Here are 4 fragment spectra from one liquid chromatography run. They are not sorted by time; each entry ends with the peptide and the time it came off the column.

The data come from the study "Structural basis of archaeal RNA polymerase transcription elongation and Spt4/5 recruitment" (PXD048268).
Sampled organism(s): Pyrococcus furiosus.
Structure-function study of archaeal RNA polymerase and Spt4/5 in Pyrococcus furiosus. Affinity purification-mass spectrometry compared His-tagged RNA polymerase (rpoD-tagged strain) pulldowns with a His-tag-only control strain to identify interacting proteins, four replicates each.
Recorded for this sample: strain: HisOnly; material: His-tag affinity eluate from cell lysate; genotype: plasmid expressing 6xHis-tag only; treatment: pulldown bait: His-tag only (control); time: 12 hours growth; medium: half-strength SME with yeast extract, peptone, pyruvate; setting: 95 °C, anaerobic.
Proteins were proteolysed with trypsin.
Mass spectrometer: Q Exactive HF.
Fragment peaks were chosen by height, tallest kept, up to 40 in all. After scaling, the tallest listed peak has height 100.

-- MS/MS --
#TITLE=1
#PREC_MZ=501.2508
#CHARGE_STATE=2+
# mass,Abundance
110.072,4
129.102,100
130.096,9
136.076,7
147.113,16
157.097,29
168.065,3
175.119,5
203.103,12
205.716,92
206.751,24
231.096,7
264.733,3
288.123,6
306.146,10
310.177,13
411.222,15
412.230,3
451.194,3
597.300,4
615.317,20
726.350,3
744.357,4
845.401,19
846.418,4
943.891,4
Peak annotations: {"y1": 147.113, "y2": 310.177, "y3": 411.222, "y5": 615.317, "y6": 744.357, "y7": 845.401, "b2": 157.097, "y5-H2O": 597.300, "y6-H2O": 726.350, "a2": 129.102, "TE-CO internal": 203.103, "TE internal": 231.096, "GFT internal": 306.146, "Y immonium": 136.076}
Putative peptide: GVTEGFTYK
Confidence: firm
Elution time: 24.4 minutes

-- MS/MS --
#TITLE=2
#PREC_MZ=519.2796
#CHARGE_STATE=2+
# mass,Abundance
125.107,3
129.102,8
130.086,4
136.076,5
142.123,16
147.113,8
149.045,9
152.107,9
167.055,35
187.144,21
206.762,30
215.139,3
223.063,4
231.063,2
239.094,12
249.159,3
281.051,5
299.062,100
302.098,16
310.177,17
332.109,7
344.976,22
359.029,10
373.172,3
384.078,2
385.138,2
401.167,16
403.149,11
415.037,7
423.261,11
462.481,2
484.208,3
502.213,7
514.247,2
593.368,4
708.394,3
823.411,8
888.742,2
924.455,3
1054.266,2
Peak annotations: {"y1": 147.113, "y2": 310.177, "y3": 423.261, "y5": 593.368, "y6": 708.394, "y7": 823.411, "y8": 924.455, "b2": 215.139, "y1-H2O": 129.102, "y1-NH3": 130.086, "a2": 187.144, "Y immonium": 136.076}
Putative peptide: LTDDAVIYK
Confidence: firm
Elution time: 24.8 minutes

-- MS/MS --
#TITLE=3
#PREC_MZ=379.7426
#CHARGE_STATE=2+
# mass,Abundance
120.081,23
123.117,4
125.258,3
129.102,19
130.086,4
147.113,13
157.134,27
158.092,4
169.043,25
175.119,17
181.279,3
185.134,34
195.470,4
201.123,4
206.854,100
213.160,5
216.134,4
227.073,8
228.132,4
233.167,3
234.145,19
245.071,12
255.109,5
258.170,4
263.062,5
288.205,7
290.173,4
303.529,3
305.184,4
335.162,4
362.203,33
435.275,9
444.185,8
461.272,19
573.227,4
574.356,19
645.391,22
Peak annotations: {"y1": 147.113, "y2": 234.145, "y3": 305.184, "y4": 362.203, "y5": 461.272, "y6": 574.356, "y7": 645.391, "y1-H2O": 129.102, "y1-NH3": 130.086, "y2-H2O": 216.134, "a2": 157.134}
Putative peptide: IALVGASK
Confidence: firm
Elution time: 22.5 minutes

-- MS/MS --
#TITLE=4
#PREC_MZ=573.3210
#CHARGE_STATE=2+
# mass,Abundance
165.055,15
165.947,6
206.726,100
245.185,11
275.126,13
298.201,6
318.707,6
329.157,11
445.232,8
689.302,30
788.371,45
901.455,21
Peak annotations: {"y2": 245.185, "b2": 275.126, "b4": 445.232, "b6": 689.302, "b7": 788.371, "b8": 901.455}
Putative peptide: HHGIEDVIII
Confidence: firm
Elution time: 40.2 minutes